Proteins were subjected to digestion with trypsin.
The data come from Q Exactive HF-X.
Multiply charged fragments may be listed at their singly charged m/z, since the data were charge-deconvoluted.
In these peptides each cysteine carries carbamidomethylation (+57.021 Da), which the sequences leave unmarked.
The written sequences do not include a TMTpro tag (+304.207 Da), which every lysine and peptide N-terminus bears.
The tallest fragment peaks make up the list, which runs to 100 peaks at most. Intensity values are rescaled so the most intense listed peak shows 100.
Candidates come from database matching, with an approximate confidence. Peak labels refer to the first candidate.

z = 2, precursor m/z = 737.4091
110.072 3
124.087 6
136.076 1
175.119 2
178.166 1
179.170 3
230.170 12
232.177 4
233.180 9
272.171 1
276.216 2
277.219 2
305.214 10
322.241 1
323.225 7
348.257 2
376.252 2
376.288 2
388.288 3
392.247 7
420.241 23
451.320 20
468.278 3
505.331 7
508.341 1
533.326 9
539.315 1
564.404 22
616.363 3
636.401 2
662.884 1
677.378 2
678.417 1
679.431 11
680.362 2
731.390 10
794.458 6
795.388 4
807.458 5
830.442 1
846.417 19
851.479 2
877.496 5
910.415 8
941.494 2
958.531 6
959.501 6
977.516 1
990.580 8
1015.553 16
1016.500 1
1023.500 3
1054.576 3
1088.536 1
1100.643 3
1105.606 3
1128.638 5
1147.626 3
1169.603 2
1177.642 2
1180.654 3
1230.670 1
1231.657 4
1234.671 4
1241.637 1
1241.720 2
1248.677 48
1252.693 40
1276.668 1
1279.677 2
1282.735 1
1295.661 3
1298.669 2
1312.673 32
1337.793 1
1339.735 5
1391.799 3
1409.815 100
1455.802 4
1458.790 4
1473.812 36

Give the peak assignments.
451.320 -> y1, 564.404 -> y2, 679.431 -> y3, 794.458 -> y4, 941.494 -> y5, 1054.576 -> y6, 420.241 -> b1, 533.326 -> b2, 680.362 -> b3, 795.388 -> b4, 910.415 -> b5, 1023.500 -> b6, 877.496 -> y5-CH4SO, 990.580 -> y6-CH4SO, 616.363 -> b3-CH4SO, 731.390 -> b4-CH4SO, 846.417 -> b5-CH4SO, 959.501 -> b6-CH4SO, 392.247 -> a1, 505.331 -> a2, 1473.812 -> p, 305.214 -> intact tag

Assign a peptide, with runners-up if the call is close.
DLM[Oxidation]DDLK
How sure: 99%
Other possibilities: none close

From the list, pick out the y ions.
y1, y2, y3, y4, y5 and y6.

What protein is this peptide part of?
Annexin (ANXA4, A0A9F5ISV2), residues 89 to 95.

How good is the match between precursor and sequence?
theoretical_mz=737.4094; error=-0.4 ppm.